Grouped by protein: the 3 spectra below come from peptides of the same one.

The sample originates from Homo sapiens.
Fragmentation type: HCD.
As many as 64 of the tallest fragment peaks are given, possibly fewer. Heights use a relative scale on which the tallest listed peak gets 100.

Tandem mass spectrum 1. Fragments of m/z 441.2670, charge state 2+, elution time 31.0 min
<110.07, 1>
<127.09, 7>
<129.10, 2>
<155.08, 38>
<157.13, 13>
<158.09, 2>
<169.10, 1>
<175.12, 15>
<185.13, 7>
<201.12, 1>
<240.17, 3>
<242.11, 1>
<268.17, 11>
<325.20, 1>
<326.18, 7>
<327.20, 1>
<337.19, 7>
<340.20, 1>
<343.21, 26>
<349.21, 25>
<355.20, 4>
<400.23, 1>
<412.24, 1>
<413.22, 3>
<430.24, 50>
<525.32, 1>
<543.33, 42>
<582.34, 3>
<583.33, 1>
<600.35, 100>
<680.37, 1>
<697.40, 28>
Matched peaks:
mz,ion
175.12,y1
343.21,y3
430.24,y4
543.33,y5
600.35,y6
697.40,y7
349.21,y7 2+
185.13,b2
158.09,y1-NH3
325.20,y3-H2O
326.18,y3-NH3
412.24,y4-H2O
413.22,y4-NH3
525.32,y5-H2O
582.34,y6-H2O
583.33,y6-NH3
680.37,y7-NH3
340.20,y7-H2O 2+
157.13,a2
127.09,int. PG-CO
155.08,int. PG
169.10,int. AP
201.12,int. LS
268.17,int. PGL
355.20,int. PGLS
Call: LAPGLSPAR
Probability: 0.99

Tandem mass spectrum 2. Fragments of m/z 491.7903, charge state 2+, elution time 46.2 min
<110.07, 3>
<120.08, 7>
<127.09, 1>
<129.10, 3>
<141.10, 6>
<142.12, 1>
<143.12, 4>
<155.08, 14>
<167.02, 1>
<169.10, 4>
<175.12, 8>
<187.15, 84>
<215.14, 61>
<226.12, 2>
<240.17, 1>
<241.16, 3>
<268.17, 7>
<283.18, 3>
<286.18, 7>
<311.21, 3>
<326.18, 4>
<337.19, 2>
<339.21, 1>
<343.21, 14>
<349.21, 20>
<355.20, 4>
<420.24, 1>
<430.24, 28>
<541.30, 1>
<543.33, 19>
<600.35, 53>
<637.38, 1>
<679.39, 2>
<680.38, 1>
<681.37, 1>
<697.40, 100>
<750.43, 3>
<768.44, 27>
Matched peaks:
mz,ion
175.12,y1
343.21,y3
430.24,y4
543.33,y5
600.35,y6
697.40,y7
349.21,y7 2+
768.44,y8
215.14,b2
286.18,b3
326.18,y3-NH3
679.39,y7-H2O
680.38,y7-NH3
750.43,y8-H2O
268.17,b3-H2O
187.15,a2
127.09,int. PG-CO
141.10,int. AP-CO
155.08,int. PG
169.10,int. AP
226.12,int. APG
339.21,int. LAPG
355.20,int. PGLS
Call: TLAPGLSPAR
Probability: 0.99

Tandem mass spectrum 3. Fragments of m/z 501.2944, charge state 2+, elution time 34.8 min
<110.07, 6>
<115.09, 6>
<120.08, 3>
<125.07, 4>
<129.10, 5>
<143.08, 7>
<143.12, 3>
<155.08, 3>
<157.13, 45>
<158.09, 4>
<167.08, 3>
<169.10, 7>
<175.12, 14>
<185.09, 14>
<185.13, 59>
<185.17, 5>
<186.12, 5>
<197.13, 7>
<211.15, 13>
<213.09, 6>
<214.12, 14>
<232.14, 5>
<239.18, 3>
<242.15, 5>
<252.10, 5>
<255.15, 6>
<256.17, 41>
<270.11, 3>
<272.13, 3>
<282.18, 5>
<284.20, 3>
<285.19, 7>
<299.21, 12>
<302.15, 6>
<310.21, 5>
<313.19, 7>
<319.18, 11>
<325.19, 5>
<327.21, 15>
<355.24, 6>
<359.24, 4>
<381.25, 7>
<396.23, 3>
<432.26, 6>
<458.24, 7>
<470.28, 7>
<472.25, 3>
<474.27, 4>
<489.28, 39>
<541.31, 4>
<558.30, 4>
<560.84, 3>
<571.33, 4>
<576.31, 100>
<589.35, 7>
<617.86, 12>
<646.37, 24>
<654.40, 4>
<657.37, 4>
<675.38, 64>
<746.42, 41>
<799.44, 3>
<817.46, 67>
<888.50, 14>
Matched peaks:
mz,ion
175.12,y1
319.18,y3
432.26,y4
489.28,y5
576.31,y6
675.38,y7
746.42,y8
817.46,y9
888.50,y10
185.13,b2
256.17,b3
327.21,b4
158.09,y1-NH3
302.15,y3-NH3
472.25,y5-NH3
558.30,y6-H2O
657.37,y7-H2O
799.44,y9-H2O
157.13,a2
299.21,a4
115.09,int. AA-CO
143.08,int. AA
214.12,int. AAA
242.15,int. AAV
313.19,int. AAAV
Call: LAAAVSGLGSR
Probability: 0.99

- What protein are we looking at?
  Interferon regulatory factor 2-binding protein 1 (IRF2BP1, Q8IU81).

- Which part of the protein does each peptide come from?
  LAAAVSGLGSR (167-177), TLAPGLSPAR (180-189), LAPGLSPAR (181-189).

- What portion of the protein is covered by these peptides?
  Of the 584 residues in the protein, the peptides cover 21, or 4%.